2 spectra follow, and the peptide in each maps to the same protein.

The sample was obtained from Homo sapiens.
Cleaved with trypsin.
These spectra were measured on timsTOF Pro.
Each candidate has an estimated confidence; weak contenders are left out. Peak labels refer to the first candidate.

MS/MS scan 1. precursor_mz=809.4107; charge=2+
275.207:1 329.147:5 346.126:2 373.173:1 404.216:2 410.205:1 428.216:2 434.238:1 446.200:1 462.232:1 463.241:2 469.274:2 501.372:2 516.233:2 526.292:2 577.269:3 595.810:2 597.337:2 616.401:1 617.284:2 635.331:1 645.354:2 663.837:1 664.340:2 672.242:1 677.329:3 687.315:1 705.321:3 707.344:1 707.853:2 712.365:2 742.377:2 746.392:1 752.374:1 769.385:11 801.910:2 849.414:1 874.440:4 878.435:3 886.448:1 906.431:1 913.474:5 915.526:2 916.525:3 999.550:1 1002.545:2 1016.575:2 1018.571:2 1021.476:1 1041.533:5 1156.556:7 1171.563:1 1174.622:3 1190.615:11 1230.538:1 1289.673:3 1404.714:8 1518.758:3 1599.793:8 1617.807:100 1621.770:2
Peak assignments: 275.207 [y2 +KK], 501.372 [y4 +LI], 616.401 [y5 +D], 915.526 [y8 +NGQ], 1016.575 [y9 +T], 1190.615 [y10 +C(+71.04)], 595.810 [y10++], 1289.673 [y11 +V], 645.354 [y11++], 1404.714 [y12 +D], 1518.758 [y13 +N], 329.147 [b3 +VND], 428.216 [b4 +V], 1230.538 [b11], 999.550 [y9-NH3], 410.205 [b4-H2O]
What it could be:
1. VNDVC(+71.04)TNGQDLIKK: 0.90

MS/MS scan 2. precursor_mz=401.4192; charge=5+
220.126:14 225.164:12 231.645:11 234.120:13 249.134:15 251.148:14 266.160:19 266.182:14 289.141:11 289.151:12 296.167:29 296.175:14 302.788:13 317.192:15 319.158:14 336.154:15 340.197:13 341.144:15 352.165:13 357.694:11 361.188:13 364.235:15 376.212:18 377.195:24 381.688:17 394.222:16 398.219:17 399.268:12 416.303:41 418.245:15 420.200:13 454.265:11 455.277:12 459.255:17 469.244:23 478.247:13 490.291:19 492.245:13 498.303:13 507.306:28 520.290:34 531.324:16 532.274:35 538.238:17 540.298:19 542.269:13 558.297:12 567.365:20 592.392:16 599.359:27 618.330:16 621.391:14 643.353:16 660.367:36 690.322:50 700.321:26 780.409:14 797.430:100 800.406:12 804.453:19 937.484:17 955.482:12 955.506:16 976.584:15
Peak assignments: 416.303 [y3 +RLK], 531.324 [y4 +D], 660.367 [y5 +E], 797.430 [y6 +H], 955.506 [y8 +SA], 478.247 [y8++], 266.160 [b2 +KH], 394.222 [b3 +Q], 507.306 [b4 +L], 399.268 [y3-NH3], 643.353 [y5-NH3], 780.409 [y6-NH3], 937.484 [y8-H2O], 469.244 [y8-H2O++], 249.134 [b2-NH3], 376.212 [b3-H2O], 377.195 [b3-NH3], 538.238 [HEDR internal]
What it could be:
1. KHQLLEADISAHEDRLK: 0.99

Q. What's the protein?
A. Spectrin alpha chain, non-erythrocytic 1 (SPTAN1, Q13813).